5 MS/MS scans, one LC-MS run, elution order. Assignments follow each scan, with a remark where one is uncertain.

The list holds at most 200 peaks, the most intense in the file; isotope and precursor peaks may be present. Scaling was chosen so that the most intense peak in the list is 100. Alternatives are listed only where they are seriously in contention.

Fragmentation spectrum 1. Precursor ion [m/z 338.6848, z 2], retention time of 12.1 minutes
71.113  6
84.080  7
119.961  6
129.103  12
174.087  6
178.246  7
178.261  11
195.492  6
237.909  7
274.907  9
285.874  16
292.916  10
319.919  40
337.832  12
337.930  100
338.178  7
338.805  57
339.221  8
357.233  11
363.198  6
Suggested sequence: KTGDGAK (prob. 40%) or other (prob. 60%)
Neutral mass: 675.355 Da
Peaks accounted for: 84.080 immonium K-NH3 | 129.103 y1-H2O

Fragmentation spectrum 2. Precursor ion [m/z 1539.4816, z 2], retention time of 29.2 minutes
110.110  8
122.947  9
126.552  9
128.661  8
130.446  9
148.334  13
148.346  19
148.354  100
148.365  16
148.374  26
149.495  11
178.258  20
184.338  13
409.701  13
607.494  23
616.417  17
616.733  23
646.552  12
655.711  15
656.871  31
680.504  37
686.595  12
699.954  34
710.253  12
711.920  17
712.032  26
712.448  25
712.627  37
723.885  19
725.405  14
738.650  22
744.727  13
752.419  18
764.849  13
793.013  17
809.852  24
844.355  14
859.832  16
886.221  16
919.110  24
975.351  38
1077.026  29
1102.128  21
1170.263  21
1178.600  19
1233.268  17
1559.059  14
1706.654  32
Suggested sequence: not identified
Neutral mass: 3076.949 Da

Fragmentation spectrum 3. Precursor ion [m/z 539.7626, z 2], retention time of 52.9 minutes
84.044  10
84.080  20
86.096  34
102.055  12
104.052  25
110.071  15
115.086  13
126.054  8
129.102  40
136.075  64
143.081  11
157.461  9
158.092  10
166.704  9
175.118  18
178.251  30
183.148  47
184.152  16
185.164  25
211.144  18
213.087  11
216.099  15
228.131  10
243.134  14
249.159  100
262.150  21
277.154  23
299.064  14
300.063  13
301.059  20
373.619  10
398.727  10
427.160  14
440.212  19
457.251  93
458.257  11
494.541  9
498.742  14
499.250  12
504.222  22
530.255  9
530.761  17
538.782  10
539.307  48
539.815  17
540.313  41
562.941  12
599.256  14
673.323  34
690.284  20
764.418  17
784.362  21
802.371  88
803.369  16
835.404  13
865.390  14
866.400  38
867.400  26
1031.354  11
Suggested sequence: YIETDPANR (prob. 70%) or other (prob. 30%)
Neutral mass: 1077.511 Da
Peaks accounted for: 84.044 immonium E-H2O | 86.096 immonium L/I | 102.055 immonium E | 136.075 immonium Y | 158.092 y1-NH3 | 175.118 y1 | 213.087 DP internal | 243.134 IE internal | 249.159 a2 | 277.154 b2 | 457.251 y4 | 458.257 y4 M+1 | 673.323 y6 | 784.362 y7-H2O | 802.371 y7 | 803.369 y7 M+1

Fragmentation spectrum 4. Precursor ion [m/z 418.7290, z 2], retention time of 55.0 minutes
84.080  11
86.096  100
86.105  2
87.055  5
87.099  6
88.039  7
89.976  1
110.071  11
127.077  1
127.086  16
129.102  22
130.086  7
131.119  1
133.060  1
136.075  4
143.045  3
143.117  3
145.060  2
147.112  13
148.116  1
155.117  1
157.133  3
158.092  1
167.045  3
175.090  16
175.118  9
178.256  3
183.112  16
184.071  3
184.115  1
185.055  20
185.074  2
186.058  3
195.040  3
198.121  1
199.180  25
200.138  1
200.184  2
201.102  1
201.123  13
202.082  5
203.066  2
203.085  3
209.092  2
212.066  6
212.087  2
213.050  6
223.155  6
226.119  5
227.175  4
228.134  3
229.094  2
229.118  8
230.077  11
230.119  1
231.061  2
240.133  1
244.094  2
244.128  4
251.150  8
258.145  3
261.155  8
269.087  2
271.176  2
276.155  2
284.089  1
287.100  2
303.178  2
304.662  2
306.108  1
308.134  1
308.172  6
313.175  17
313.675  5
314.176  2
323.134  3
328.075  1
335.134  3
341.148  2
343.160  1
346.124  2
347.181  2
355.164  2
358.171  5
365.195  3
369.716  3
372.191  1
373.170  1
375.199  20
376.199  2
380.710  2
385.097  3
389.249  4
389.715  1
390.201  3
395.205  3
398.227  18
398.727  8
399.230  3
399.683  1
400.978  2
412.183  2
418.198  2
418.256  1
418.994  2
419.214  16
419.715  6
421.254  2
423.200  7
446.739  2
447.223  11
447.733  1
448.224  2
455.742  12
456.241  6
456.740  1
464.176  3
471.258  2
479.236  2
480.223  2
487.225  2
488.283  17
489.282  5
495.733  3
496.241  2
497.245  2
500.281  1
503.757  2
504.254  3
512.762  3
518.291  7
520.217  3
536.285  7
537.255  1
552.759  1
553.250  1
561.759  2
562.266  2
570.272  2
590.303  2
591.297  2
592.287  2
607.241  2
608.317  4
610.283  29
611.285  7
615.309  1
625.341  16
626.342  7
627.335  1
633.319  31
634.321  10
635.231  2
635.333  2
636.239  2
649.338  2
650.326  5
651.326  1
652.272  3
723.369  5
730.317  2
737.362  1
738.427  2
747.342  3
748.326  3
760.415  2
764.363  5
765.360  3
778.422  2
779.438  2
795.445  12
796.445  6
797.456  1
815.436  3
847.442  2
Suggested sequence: LIYGNEK (prob. 80%) or other (prob. 20%)
Neutral mass: 835.443 Da
Peaks accounted for: 84.080 immonium K-NH3 | 86.096 immonium L/I | 87.055 immonium N | 87.099 immonium L/I M+1 | 129.102 y1-H2O | 130.086 y1-NH3 | 136.075 immonium Y | 147.112 y1 | 148.116 y1 M+1 | 199.180 a2 | 200.184 a2 M+1 | 227.175 b2 | 258.145 y2-H2O | 276.155 y2 | 335.134 YGN internal | 372.191 y3-H2O | 373.170 y3-NH3 | 390.201 y3 | 447.223 y4 | 448.224 y4 M+1 | 464.176 YGNE internal | 610.283 y5 | 611.285 y5 M+1 | 723.369 y6

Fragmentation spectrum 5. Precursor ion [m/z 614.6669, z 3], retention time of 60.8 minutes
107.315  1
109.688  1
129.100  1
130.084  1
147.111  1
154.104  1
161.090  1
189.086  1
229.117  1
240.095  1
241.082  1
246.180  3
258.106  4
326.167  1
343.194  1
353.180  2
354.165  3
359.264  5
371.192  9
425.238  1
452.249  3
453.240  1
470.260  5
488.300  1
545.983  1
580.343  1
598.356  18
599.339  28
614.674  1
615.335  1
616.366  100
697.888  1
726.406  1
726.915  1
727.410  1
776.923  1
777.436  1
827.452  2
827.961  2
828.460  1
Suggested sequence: DAALVVAEAVADKAELEK (prob. 90%)
Mass error: +0.4 ppm; Neutral mass: 1840.979 Da
Peaks accounted for: 130.084 y1-NH3 | 147.111 y1 | 240.095 b3-H2O | 258.106 b3 | 353.180 b4-H2O | 371.192 b4 | 452.249 y8(2+) | 470.260 b5

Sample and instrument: Sample details: organism: Saccharomyces cerevisiae. Proteins were digested with trypsin. Note that fragmentation was by HCD.